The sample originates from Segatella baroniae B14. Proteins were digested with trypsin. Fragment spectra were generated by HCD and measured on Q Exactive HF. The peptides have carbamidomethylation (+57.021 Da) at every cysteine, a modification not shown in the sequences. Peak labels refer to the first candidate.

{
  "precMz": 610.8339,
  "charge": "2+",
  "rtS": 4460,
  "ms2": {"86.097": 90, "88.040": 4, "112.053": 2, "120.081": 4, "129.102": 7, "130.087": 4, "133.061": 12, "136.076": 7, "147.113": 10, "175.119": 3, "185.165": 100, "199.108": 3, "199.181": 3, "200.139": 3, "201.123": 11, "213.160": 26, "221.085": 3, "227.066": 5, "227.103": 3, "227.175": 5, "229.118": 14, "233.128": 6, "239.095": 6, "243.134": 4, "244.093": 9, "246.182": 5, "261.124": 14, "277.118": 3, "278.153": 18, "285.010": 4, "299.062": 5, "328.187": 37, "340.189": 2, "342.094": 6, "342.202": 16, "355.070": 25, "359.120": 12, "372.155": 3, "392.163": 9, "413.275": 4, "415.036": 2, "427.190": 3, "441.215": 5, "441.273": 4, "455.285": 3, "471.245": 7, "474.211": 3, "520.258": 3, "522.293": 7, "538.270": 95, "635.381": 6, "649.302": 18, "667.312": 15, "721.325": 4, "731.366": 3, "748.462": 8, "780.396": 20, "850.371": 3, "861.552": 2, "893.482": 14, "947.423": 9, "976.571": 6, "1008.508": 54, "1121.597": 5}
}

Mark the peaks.
147.113 -> y1+ +K, 278.153 -> y2+ +M, 441.215 -> y3+ +Y, 538.270 -> y4+ +P, 667.312 -> y5+ +E, 780.396 -> y6+ +L, 893.482 -> y7+ +L, 1008.508 -> y8+ +D, 1121.597 -> y9+ +I, 213.160 -> b2+ +VI, 328.187 -> b3+ +D, 441.273 -> b4+ +L, 129.102 -> y1-H2O+, 130.087 -> y1-NH3+, 261.124 -> y2-NH3+, 520.258 -> y4-H2O+, 649.302 -> y5-H2O+, 185.165 -> a2+, 413.275 -> a4+, 199.108 -> EP-CO internal, 199.181 -> LL-CO internal, 201.123 -> ID-CO internal, 227.103 -> EP internal, 227.175 -> LL internal, 229.118 -> ID internal, 243.134 -> LE internal, 340.189 -> LEP internal, 342.202 -> IDL internal, 392.163 -> PYM internal, 455.285 -> IDLL internal, 471.245 -> DLLE internal, 86.097 -> imm L/I, 88.040 -> imm D, 136.076 -> imm Y

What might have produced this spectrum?
VIDLLEPYMK (99%)